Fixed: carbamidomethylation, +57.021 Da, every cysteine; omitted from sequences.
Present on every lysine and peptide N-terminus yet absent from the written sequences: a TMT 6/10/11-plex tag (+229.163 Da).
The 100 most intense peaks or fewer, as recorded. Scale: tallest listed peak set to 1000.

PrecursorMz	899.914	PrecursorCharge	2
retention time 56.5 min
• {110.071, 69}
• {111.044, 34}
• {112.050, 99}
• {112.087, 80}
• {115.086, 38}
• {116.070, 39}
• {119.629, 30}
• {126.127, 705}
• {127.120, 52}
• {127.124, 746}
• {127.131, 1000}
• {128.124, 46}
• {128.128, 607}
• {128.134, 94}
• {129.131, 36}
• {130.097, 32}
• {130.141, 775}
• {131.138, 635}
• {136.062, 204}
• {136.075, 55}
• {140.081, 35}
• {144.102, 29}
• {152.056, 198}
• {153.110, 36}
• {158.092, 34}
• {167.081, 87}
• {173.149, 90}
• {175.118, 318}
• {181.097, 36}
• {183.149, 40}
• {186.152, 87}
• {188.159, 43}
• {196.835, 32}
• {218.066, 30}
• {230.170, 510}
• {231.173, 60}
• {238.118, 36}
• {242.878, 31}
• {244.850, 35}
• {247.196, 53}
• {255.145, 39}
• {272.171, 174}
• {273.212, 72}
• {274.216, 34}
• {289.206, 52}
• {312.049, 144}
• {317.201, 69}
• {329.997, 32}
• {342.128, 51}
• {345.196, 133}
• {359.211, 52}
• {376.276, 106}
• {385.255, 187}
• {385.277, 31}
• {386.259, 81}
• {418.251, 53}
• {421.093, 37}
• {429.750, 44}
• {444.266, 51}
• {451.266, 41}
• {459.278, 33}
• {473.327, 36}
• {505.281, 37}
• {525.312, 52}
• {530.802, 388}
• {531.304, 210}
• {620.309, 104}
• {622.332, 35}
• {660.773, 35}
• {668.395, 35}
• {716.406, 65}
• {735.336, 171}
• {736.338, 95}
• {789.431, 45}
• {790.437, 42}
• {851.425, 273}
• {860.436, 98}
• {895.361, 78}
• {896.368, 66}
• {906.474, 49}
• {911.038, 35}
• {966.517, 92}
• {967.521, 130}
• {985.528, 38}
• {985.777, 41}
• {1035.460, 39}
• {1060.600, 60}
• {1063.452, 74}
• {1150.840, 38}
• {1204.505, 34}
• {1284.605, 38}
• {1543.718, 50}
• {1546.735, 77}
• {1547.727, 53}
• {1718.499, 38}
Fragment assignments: y1 +R = 175.118 | y3 +PL = 385.255 | b1 +S = 317.201 | b2 +T = 418.251 | b3 +S = 505.281 | b4 +D = 620.309 | b5 +D = 735.336 | b6 +C = 895.361 | b8 +PA = 1063.452 | y1-NH3 = 158.092 | y5-H3PO4 = 525.312 | y9-H3PO4 = 966.517 | a1 = 289.206 | a8 = 1035.460 | imm. R-NH3 = 112.087 | tag ion = 230.170 | reporter ion = 126.127 | reporter ion = 127.120 | reporter ion = 127.124 | reporter ion = 127.131 | reporter ion = 128.124 | reporter ion = 128.128 | reporter ion = 128.134 | reporter ion = 129.131 | reporter ion = 130.141 | reporter ion = 131.138 | tag ion M+1 = 231.173 | y3 M+1 = 386.259 | b5 M+1 = 736.338 | b6 M+1 = 896.368
Potential peptides:
1. STSDDCPAIGT(+79.97)PLR (very strong)
PTMs: phosphorylation on T11 | Elemental formula: C68[13C]4H121N19[15N]O29PS | Share of listed intensity explained: 61% | Bonds covered: 9 of 13 | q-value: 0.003 | Species: Homo sapiens | Stretches of unproven order: P7-A8, I9-T11, P12-L13

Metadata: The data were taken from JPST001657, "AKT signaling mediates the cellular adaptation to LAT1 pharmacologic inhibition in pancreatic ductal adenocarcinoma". Species sampled: Homo sapiens. Digestion was done with trypsin. MS used: Q Exactive.